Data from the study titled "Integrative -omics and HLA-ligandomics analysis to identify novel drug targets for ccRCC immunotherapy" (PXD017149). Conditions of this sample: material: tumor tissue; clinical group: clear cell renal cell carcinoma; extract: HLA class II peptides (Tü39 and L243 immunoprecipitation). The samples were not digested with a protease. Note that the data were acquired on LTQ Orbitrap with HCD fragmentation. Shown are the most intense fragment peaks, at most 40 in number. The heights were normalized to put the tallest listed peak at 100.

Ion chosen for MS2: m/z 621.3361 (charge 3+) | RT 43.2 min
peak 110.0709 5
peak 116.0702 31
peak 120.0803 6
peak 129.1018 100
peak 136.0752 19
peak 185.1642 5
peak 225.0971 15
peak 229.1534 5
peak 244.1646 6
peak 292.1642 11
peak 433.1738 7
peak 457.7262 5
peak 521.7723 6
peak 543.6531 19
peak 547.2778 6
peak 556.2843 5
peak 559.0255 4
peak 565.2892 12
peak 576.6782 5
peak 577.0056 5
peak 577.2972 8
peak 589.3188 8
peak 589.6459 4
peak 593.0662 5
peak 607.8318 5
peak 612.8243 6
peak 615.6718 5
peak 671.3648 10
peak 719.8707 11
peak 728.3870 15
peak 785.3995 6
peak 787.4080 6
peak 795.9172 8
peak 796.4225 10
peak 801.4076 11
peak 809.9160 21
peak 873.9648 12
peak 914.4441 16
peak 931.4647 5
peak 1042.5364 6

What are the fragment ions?
116.0702: y1; 809.9160: b13^2+; 136.0752: Y immonium; 914.4441: b7; 728.3870: b12^2+; 225.0971: b2; 873.9648: b14^2+; 565.2892: b9^2+; 719.8707: b12-NH3^2+; 292.1642: int(YK); 801.4076: b13-NH3^2+; 671.3648: b11^2+; 521.7723: b8^2+; 1042.5364: b8; 785.3995: b6; 244.1646: y2; 612.8243: b10-H2O^2+; 457.7262: b7^2+; 556.2843: b9-H2O^2+; 110.0709: H immonium

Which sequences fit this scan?
SHLRQYEKSIVNYKP [confident, 99%]

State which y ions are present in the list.
y1 and y2.

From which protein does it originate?
Alpha-actinin-1 (ACTN1, P12814), residues 669 to 683.